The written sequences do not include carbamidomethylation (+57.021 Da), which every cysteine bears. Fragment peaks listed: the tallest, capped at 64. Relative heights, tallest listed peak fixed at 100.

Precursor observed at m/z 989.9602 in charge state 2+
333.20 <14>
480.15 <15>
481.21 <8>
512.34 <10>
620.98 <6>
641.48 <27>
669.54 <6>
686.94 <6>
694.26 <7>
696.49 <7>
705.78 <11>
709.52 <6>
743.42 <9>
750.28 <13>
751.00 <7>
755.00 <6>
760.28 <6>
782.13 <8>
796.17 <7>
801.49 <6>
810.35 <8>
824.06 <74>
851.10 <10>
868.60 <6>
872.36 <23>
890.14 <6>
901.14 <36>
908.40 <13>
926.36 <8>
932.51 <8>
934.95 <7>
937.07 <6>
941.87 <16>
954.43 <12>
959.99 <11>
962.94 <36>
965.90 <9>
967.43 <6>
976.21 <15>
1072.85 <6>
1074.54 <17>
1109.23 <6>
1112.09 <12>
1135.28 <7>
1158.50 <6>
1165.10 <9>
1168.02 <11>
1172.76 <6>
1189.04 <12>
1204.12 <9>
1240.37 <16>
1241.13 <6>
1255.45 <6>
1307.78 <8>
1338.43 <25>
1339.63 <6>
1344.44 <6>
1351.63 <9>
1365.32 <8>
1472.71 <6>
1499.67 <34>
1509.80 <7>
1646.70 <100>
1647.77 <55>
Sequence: HRFAEPIGGFQCVFPGC
Conf.: 99%
Close rivals: none close
Mods: only the fixed ones
Calculated monoisotopic mass: 1977.8978 Da
Share of listed intensity explained: 53%
Backbone bonds with an ion: 9 of 16
Protein's organism: Homo sapiens
Neutral mass: 1977.906 Da
Order not shown by the fragments: H1-A4, P6-I7, G9-Q11, C12-V13
Fragment annotation:
y3 333.20
y4 480.15
b4 512.34
b5 641.48
b13++ 750.28
b14++ 824.06
b7 851.10
b15++ 872.36
b16++ 901.14
b8 908.40
b11 1240.37
y12 1338.43
b13 1499.67
b14 1646.70
b14 M+1 1647.77

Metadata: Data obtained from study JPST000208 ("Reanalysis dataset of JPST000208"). The sample under study is from Homo sapiens. Conditions of this sample: material: cultured cells; health: colorectal cancer; mixed cell lines: SW480 (non-metastatic) and SW620 (metastatic). Enzyme: trypsin. Which instrument? LTQ Orbitrap Velos. MS2 resolution: low (0.5 m/z tolerance).